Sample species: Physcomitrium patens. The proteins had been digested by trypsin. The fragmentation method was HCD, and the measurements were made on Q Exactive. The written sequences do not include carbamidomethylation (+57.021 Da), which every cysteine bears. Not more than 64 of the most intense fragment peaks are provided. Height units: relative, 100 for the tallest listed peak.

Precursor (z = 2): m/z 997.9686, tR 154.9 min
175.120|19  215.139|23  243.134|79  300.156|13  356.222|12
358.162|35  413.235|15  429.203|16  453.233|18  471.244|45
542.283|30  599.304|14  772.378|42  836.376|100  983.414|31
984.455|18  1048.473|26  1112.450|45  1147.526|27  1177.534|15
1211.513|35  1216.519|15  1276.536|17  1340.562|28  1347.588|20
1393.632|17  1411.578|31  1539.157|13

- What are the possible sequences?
  LELDLAEVEM(+15.99)PGLM(+15.99)SCR (prob. 0.98)

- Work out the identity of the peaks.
  175.120 → y1 +R
836.376 → y7
983.414 → y8 +M(+15.99)
1112.450 → y9 +E
1211.513 → y10 +V
1340.562 → y11 +E
1411.578 → y12 +A
243.134 → b2 +LE
356.222 → b3 +L
471.244 → b4 +D
772.378 → y7-CH4SO
1147.526 → y10-CH4SO
453.233 → b4-H2O
215.139 → a2
300.156 → internal DLA
358.162 → internal ELD
413.235 → internal LDLA

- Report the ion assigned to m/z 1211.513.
  m/z 1211.513 is y10: the last 10 residues (VEMPGLMSCR), charge 1+.

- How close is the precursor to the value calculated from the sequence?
  By calculation the m/z is 997.9652, which means an error of +3.4 ppm.

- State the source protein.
  Adenosylhomocysteinase (LOC112295965, A9RPK9), residues 27 to 43 (not unique: other genes encoding it, 4).

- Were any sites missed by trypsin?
  The peptide contains none.